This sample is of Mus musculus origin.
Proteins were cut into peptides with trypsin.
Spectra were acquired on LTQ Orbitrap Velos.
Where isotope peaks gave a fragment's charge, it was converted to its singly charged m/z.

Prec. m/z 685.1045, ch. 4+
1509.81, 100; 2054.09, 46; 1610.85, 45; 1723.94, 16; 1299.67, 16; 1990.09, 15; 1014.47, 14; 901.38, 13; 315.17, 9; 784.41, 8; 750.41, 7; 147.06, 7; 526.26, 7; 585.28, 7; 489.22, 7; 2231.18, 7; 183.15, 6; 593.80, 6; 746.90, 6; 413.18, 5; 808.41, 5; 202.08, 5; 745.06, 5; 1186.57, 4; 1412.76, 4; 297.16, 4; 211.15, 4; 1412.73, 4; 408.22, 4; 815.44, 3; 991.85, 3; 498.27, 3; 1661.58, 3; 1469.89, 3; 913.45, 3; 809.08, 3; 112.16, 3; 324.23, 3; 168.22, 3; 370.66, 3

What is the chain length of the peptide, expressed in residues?
Its length is 22 residues.

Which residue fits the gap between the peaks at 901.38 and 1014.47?
The difference is 113.09, which corresponds to leucine or isoleucine (L/I), residue mass 113.08.

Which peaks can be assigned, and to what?
815.44 -> y4, 408.22 -> y4^2+, 1186.57 -> y7 +QQD, 593.80 -> y7^2+, 1299.67 -> y8 +L, 1412.76 -> y9 +L, 1509.81 -> y10 +P, 1610.85 -> y11 +T, 1723.94 -> y12 +L, 750.41 -> y18^3+, 808.41 -> y19^3+ +C(pam), 202.08 -> b2 +NS, 315.17 -> b3 +L, 489.22 -> b4 +C(pam), 901.38 -> b9, 1014.47 -> b10 +I, 913.45 -> y5-NH3, 585.28 -> y7-NH3^2+, 746.90 -> y10-NH3^2+, 1990.09 -> y15-H2O, 2231.18 -> y18-H2O, 297.16 -> b3-H2O, 183.15 -> int PL-CO, 211.15 -> int PL, 324.23 -> int PLL, 413.18 -> int PSGGN, 526.26 -> int PSGGNI

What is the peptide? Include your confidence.
1) NSLC(pam)PSGGNILTPLLQQDC(pam)HQK(tmt) | 99%

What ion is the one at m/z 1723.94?
m/z 1723.94 is due to y12, that is, the last 12 residues (LTPLLQQDCHQK), charge 1+.

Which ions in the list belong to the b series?
b2, b3, b4, b9 and b10.